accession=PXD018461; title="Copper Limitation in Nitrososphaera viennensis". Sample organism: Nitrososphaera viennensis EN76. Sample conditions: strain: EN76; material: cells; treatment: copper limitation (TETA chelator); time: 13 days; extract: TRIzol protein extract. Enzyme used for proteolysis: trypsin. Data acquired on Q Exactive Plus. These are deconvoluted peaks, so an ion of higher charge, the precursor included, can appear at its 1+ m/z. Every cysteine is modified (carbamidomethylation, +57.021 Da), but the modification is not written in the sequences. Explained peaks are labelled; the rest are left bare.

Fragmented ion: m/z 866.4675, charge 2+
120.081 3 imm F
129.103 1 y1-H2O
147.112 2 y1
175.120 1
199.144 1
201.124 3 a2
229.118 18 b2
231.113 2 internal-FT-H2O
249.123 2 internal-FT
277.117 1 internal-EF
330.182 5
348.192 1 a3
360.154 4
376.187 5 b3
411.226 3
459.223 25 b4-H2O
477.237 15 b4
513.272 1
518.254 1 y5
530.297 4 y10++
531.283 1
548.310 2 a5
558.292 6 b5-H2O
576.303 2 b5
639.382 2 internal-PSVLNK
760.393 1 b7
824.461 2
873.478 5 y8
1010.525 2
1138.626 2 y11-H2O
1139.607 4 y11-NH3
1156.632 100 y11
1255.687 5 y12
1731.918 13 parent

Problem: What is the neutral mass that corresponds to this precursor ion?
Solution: M = (m/z − 1.00728) × 2 = 1730.920 Da.

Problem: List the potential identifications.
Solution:
* VEFTVPSVLNKGQGEK | 99%